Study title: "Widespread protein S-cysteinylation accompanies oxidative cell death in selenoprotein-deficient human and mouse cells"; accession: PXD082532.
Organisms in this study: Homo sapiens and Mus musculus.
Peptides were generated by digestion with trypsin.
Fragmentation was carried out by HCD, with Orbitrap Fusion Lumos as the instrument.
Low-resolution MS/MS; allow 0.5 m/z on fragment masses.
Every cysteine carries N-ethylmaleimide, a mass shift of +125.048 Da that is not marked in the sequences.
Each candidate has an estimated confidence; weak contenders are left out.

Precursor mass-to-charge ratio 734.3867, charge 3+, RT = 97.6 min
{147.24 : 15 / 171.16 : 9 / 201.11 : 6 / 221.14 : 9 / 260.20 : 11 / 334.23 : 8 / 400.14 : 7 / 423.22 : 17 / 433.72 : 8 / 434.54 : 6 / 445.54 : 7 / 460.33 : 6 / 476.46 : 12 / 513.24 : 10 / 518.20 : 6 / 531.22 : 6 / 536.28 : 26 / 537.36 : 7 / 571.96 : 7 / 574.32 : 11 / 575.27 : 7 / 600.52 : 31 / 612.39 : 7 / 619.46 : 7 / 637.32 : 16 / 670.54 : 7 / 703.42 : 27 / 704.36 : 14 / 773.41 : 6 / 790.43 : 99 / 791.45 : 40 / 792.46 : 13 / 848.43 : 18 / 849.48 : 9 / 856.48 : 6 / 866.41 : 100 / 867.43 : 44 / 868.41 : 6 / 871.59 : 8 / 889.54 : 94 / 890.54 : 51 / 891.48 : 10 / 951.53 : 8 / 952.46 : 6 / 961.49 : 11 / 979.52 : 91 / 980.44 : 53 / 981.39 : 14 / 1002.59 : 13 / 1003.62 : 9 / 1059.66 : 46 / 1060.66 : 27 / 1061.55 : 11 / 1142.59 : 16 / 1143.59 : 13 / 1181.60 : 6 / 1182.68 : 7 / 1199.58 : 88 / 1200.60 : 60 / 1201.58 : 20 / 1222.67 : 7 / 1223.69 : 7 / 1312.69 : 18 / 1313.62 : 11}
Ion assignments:
- y1+, 147.24
- y2+, 260.20
- y4+, 460.33
- y5+, 574.32
- y6+, 703.42
- y7+, 790.43
- y8+, 889.54
- y9+, 1002.59
- y10+, 1059.66
- y11+, 1222.67
- b4+, 423.22
- b5+, 536.28
- b6+, 637.32
- b9+, 866.41
- b9++, 433.72
- b10+, 979.52
- b11+, 1142.59
- b11++, 571.96
- b12+, 1199.58
- b12++, 600.52
- b13+, 1312.69
- y7-NH3+, 773.41
- b5-H2O+, 518.20
- b6-H2O+, 619.46
- b9-H2O+, 848.43
- b10-H2O+, 961.49
- b12-H2O+, 1181.60
- a2+, 171.16
- b5+ 13C, 537.36
- y6+ 13C, 704.36
- y7+ 13C, 791.45
- b9-H2O+ 13C, 849.48
- b9+ 13C, 867.43
- y8+ 13C, 890.54
- b10+ 13C, 980.44
- y9+ 13C, 1003.62
- y10+ 13C, 1060.66
- b11+ 13C, 1143.59
- b12+ 13C, 1200.60
- b13+ 13C, 1313.62
Candidate: [Acetyl]-VGSHITGGDIYGIVSENSLIK
Probability correct: 50%